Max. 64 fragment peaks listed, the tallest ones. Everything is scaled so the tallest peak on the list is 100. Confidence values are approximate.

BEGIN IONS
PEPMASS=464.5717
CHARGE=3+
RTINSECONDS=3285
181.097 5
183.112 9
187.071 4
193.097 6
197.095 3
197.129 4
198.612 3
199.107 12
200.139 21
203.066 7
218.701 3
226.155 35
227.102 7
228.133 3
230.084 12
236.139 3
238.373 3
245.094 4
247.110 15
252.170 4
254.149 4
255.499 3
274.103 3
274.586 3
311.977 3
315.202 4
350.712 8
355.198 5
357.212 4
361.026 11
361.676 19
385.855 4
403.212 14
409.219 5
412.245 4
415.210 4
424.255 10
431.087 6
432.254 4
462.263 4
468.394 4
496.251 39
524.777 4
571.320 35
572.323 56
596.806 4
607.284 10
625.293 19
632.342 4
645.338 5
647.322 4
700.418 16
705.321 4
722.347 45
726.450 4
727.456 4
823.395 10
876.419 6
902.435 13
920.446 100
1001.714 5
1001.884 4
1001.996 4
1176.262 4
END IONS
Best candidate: VM[Oxidation]PKPTPESSFR, probability 0.99
Chemical formula: C61H98N16O19S
Precursor error: +1.3 ppm
Bonds covered: 8 of 11
Protein match: DUF4412 domain-containing protein (CT1489, Q8KCD3)
Neutral mass: 1390.693 Da
What each peak is: y3 409.219; y4 496.251; y5 625.293; y6 722.347; y6²⁺ 361.676; y7 823.395; y8 920.446; y9²⁺ 524.777; b2 247.110; y5-H2O 607.284; y6-NH3 705.321; y8-H2O 902.435; b2-CH4SO 183.112; internal PT-H2O 181.097; internal PT 199.107; internal PK 226.155; internal PE 227.102; internal M[Oxidation]P 245.094; internal PKPT 424.255

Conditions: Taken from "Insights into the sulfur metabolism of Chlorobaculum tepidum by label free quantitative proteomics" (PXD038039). organism=Chlorobaculum tepidum TLS. The sample: material: whole cell lysate; time: 40 hours post incubation. Proteins were digested with trypsin. Ions fragmented via HCD.